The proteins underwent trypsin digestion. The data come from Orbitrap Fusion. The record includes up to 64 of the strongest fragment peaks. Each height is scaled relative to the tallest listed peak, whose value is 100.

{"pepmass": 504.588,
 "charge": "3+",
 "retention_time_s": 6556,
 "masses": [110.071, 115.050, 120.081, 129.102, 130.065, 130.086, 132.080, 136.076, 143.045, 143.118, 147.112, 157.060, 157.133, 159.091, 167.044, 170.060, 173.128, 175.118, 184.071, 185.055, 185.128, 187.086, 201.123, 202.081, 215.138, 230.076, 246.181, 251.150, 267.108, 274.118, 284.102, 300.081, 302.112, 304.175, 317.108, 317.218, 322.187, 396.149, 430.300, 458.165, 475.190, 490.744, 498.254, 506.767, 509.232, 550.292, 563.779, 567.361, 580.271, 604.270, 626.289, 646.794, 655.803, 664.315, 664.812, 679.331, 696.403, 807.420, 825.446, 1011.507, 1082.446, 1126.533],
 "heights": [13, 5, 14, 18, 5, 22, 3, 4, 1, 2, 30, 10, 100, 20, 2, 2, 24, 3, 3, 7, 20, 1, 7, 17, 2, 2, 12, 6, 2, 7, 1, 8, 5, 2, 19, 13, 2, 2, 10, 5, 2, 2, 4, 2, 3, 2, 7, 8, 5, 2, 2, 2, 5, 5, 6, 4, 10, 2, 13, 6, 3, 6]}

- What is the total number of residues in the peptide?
  The peptide has 13 residues.

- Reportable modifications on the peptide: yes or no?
  No.

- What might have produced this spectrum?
  ALSNDWEEHLAVK
Confidence: confident
Alternative assignments: none

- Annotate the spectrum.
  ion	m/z
a2	157.133
y1	147.112
int LS-CO	173.128
y1-NH3	130.086
b2	185.128
imm W	159.091
int SND	317.108
y1-H2O	129.102
int SN	202.081
y3	317.218
imm H	110.071
y7	825.446
y2	246.181
y4	430.300
y6	696.403
y5	567.361
int DW-CO	274.118
int LS	201.123
y9++	563.779
y11++ 13C	664.812
int HL	251.150
y11-NH3++	655.803
y11++	664.315
int DW	302.112
int SN-H2O	184.071
b9	1082.446
int EEHL	509.232
int ND	230.076
int EEH	396.149
int EH	267.108
int HLA	322.187

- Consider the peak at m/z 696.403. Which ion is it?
  m/z 696.403 = y6; the last 6 residues (EHLAVK), charge 1+.

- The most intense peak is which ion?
  The signal at m/z 157.133 is annotated a2: the first 2 residues (AL), charge 1+, minus CO.

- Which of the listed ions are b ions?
  b2 and b9.